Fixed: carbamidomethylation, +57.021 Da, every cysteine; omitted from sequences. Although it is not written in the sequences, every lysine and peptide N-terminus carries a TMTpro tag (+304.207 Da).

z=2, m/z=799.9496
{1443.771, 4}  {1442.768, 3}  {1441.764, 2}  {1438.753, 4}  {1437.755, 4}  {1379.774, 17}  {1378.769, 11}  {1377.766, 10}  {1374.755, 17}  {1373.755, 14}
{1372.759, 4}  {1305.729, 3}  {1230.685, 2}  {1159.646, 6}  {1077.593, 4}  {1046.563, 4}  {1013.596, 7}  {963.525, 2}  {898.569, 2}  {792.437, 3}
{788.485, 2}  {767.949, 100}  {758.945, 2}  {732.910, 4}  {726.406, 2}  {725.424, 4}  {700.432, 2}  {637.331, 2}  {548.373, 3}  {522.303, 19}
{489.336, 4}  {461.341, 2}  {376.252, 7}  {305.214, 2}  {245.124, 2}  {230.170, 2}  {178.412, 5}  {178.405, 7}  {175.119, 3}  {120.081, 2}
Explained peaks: y1 +R at 175.119, y4 +FLS at 522.303, y5 +D at 637.331, y8 +QVV at 963.525, b1 +A at 376.252, b2 +L at 489.336, b7 at 1077.593, y2-NH3 at 245.124, y9-CH4SO at 1046.563, y10-CH4SO at 1159.646, b4-CH4SO at 700.432, b6-CH4SO at 898.569, b7-CH4SO at 1013.596, a2 at 461.341, parent-CH4SO^2+ at 767.949, F immonium at 120.081, tag ion at 305.214
Rank 1: ALM(+15.99)QVVDFLSR
Probability correct: 0.99
PTMs: oxidation on M3 | Precursor error: +1.5 ppm | Bonds covered: 6 of 10 | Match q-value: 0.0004 | Precursor neutral mass: 1597.885 Da

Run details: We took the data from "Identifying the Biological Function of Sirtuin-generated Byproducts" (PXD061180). Organism(s): Homo sapiens. Experimental condition: strain: HCT116; material: cell lysate; extract: soluble fraction after 48-58 °C heat gradient; multiplexed treatments: water control, O-acetyl-ADP-ribose, ADP-ribose, nicotinamide, NAD, AMP (1 mM each). The peptides come from proteins digested with trypsin. Mass spectrometer: Orbitrap Fusion Lumos. Fragmentation method: HCD.